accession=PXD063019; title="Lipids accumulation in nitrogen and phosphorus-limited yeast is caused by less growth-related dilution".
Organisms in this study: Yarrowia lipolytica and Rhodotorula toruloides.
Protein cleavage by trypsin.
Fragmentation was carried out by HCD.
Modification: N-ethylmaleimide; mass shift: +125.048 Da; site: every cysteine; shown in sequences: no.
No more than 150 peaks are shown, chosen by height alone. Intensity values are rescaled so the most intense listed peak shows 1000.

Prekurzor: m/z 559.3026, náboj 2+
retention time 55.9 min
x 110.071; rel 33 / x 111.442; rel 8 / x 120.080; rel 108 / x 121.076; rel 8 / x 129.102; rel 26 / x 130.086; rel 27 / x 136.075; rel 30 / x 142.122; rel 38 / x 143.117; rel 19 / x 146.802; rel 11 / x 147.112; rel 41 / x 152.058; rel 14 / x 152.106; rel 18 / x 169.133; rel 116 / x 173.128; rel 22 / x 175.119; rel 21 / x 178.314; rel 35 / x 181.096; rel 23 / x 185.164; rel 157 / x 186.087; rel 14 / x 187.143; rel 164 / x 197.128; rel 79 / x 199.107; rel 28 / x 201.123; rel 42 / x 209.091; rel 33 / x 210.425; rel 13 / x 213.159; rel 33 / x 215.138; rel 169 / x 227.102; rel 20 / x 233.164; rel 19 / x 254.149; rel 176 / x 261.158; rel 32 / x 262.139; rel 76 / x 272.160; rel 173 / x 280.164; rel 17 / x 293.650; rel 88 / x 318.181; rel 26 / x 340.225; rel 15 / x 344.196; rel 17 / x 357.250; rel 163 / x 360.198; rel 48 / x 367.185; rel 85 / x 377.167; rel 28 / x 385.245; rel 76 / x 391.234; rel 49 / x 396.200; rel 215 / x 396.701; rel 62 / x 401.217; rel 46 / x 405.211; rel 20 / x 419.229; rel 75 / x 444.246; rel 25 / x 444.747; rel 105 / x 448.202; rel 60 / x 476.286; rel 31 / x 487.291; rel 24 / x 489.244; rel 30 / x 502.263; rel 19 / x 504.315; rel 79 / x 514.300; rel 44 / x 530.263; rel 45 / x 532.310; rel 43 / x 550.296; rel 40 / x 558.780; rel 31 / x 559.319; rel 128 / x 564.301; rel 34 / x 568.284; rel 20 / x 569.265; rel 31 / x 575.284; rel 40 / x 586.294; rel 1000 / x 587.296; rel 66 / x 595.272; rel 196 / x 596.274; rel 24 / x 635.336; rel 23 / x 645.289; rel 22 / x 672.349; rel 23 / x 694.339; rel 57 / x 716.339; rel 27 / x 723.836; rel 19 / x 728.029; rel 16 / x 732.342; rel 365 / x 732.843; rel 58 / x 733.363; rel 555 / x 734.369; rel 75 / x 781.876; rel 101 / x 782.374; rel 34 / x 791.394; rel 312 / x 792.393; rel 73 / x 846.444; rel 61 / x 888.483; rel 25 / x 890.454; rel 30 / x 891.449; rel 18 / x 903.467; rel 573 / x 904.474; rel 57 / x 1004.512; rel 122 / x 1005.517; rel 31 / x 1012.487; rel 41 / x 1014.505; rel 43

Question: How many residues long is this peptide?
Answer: Residue count: 10.

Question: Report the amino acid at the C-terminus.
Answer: Arginine, symbol R.

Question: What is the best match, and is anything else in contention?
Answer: LTGLFPEANR - near certain

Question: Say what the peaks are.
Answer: immonium F (120.080) | y1 (175.119) | int(AN) (186.087) | a2 (187.143) | b2-H2O (197.128) | int(PE-CO) (199.107) | int(PE-H2O) (209.091) | b2 (215.138) | int(PE) (227.102) | int(LF-CO) (233.164) | b3-H2O (254.149) | int(LF) (261.158) | b3 (272.160) | y5(2+) (293.650) | int(GLF) (318.181) | a4 (357.250) | y3 (360.198) | y6(2+) (367.185) | b4 (385.245) | int(TGLF) (419.229) | y4 (489.244) | a5 (504.315) | b5-H2O (514.300) | b5 (532.310) | precursor-H2O(2+) (550.296) | y5-H2O (568.284) | y5-NH3 (569.265) | y5 (586.294) | y5 isotope (587.296) | y6-NH3 (716.339) | y6 (733.363) | y6 isotope (734.369) | y7 (846.444) | y8 (903.467) | y8 isotope (904.474) | y9 (1004.512) | y9 isotope (1005.517)

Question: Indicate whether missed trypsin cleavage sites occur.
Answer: None.